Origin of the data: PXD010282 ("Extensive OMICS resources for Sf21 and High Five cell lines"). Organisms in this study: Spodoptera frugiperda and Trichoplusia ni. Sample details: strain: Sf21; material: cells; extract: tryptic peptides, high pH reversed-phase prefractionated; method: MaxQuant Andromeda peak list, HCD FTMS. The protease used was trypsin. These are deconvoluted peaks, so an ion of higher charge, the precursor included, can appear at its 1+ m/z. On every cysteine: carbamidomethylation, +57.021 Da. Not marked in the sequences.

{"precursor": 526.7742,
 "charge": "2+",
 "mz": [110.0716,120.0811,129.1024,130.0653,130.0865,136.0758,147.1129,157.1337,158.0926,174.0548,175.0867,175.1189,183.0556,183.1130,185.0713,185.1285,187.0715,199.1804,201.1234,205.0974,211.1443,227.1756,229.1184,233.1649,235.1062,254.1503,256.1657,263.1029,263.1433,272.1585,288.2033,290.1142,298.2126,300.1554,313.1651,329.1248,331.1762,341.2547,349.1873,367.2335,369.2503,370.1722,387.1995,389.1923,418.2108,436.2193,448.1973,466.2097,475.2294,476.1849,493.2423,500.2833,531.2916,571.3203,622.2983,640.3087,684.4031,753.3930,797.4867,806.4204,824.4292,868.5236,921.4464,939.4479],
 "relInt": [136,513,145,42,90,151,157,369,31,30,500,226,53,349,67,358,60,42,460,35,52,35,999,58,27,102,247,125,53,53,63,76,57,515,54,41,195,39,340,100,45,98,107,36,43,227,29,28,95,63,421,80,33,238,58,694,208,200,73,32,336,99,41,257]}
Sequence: LDALFGSW[Oxidation]K
Estimated probability: 0.90
Mods: oxidation on W8
Calculated mass: 1051.5338 Da
Mass error: +0.0 ppm
Bond coverage: 7 of 8
Source protein: LOW QUALITY PROTEIN: 60S ribosomal protein L4 (LOC118281114, A0A9R0F2P5)
Location: 258-266
Measured neutral mass: 1051.534 Da
Order not shown by the fragments: L1-D2
Peak assignments: 120.0811 is immonium F | 129.1024 is y1-H2O | 130.0865 is y1-NH3 | 147.1129 is y1 | 157.1337 is internal AL-CO | 185.1285 is internal AL | 187.0715 is internal DA | 201.1234 is a2 | 205.0974 is internal FG | 229.1184 is b2 | 272.1585 is a3 | 290.1142 is internal SW[Oxidation] | 300.1554 is b3 | 331.1762 is y2-H2O | 349.1873 is y2 | 418.2108 is y3-H2O | 436.2193 is y3 | 475.2294 is y4-H2O | 493.2423 is y4 | 622.2983 is y5-H2O | 640.3087 is y5 | 753.3930 is y6 | 806.4204 is y7-H2O | 824.4292 is y7 | 921.4464 is y8-H2O